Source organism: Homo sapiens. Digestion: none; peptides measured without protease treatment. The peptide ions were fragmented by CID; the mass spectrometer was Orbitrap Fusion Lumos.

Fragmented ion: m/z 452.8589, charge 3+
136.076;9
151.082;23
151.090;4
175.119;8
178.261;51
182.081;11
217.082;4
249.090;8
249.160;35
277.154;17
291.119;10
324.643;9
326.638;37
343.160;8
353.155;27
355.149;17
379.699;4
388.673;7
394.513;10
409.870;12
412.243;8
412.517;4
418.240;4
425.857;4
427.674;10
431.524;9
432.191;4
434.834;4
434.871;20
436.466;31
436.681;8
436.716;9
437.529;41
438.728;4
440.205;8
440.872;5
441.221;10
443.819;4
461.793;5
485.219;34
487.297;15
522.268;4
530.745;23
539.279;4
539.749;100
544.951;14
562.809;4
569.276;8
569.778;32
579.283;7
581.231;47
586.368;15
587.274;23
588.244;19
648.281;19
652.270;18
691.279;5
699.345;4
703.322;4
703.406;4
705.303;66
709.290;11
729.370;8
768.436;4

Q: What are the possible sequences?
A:
1) HEAQDAGYRM(ox)Y (confident, 99%)

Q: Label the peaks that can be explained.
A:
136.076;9 immonium Y
151.082;23 ?
151.090;4 ?
175.119;8 ?
178.261;51 ?
182.081;11 y1
217.082;4 ?
249.090;8 ?
249.160;35 ?
277.154;17 ?
291.119;10 b5 2+
324.643;9 y4 2+
326.638;37 b6 2+
343.160;8 ?
353.155;27 y5 2+
355.149;17 b7 2+
379.699;4 ?
388.673;7 y6 2+
394.513;10 ?
409.870;12 ?
412.243;8 ?
412.517;4 ?
418.240;4 ?
425.857;4 ?
427.674;10 b8-H2O 2+
431.524;9 precursor-CH4SO 3+
432.191;4 ?
434.834;4 ?
434.871;20 ?
436.466;31 ?
436.681;8 b8 2+
436.716;9 ?
437.529;41 ?
438.728;4 ?
440.205;8 ?
440.872;5 ?
441.221;10 ?
443.819;4 ?
461.793;5 ?
485.219;34 y3
487.297;15 ?
522.268;4 ?
530.745;23 ?
539.279;4 ?
539.749;100 ?
544.951;14 ?
562.809;4 ?
569.276;8 ?
569.778;32 ?
579.283;7 ?
581.231;47 b5
586.368;15 ?
587.274;23 ?
588.244;19 b10 2+
648.281;19 y4
652.270;18 b6
691.279;5 b7-H2O
699.345;4 ?
703.322;4 ?
703.406;4 ?
705.303;66 y5
709.290;11 b7
729.370;8 ?
768.436;4 ?

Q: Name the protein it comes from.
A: Protein phosphatase 3 catalytic subunit alpha (PPP3CA, Q08209), residues 281 to 291; number of other genes with the same peptide: 2.

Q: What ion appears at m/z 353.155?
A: The annotation at m/z 353.155 is y5 2+, which stands for the last 5 residues (GYRMY), charge 2+.